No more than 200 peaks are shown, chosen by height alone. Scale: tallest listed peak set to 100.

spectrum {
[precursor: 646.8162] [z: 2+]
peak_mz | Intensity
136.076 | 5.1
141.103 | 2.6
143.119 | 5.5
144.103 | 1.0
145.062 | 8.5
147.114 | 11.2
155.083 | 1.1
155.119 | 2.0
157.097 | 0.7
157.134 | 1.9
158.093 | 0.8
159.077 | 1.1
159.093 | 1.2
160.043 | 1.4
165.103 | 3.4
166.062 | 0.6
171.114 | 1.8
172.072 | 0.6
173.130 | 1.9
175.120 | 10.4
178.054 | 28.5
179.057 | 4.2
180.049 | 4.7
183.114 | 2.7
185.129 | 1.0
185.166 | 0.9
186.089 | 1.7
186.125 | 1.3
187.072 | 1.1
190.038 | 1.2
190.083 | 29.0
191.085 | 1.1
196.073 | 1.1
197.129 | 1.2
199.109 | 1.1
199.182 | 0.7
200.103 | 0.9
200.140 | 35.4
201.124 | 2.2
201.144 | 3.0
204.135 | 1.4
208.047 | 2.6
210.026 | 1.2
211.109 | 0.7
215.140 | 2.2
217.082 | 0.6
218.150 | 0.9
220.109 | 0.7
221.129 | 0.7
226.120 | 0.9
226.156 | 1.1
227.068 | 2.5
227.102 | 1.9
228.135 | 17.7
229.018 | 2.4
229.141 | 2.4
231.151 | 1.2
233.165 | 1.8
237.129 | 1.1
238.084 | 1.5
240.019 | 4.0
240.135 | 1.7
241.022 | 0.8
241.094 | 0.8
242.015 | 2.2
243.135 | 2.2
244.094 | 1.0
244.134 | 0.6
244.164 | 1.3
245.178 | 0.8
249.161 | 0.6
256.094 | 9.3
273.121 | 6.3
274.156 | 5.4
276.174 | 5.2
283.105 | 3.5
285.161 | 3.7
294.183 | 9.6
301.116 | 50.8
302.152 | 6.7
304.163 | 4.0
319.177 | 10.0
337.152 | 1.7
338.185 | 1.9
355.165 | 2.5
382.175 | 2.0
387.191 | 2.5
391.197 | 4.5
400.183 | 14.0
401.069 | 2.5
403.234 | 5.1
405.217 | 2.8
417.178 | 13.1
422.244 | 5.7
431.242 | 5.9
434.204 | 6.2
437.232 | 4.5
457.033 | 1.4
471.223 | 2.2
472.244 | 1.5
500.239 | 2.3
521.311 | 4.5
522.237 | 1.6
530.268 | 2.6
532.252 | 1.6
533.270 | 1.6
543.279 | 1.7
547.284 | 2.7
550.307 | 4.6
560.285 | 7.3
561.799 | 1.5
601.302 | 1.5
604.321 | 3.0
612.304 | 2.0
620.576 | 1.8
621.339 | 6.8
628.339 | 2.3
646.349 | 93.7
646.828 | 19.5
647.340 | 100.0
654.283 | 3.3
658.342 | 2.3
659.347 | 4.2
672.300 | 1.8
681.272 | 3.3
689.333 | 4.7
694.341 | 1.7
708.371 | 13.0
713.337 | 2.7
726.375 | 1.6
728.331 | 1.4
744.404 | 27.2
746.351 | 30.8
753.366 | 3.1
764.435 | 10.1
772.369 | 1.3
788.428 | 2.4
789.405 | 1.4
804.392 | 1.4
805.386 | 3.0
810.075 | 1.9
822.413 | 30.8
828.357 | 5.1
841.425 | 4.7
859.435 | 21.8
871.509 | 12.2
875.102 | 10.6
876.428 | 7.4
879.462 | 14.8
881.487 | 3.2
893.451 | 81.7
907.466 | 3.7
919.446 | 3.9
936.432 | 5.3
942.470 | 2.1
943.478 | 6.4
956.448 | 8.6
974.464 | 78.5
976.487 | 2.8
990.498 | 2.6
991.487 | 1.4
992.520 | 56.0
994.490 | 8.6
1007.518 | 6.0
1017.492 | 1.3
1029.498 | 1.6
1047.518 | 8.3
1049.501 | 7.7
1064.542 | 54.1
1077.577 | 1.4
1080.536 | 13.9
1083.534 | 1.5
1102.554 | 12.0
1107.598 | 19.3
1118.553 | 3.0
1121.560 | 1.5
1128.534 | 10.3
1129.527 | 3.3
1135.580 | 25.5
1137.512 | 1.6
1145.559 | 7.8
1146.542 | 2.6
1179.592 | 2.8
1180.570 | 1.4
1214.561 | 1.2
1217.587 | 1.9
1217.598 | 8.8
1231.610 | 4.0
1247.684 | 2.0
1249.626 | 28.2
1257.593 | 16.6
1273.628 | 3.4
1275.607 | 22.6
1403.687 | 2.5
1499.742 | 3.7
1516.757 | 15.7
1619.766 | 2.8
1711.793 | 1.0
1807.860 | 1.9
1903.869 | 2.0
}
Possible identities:
#1 [+57.0215]-DQVANSAFVER	moderate, 65%
#2 D[+57.0215]QVANSAFVER	very weak, 5%
Too few site-determining ions to place the modification firmly.
Precursor neutral mass: 1291.618 Da
Identified fragments under the best match: 145.062 a1, 158.093 y1-NH3, 175.120 y1, 273.121 a2, 283.105 b2-H2O, 301.116 b2, 304.163 y2, 382.175 b3-H2O, 400.183 b3, 403.234 y3, 405.217 internal SAFV, 471.223 b4, 533.270 y4-NH3, 621.339 y5, 654.283 b6-H2O, 672.300 b6, 708.371 y6, 805.386 y7-NH3, 822.413 y7, 876.428 y8-NH3, 893.451 y8, 992.520 y9

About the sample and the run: The sample derives from Homo sapiens. The proteins had been digested by trypsin. Instrument of acquisition: Orbitrap Exploris 480. Peaks come from MaxQuant's processed lists, in which most multiply charged fragments are given as 1+.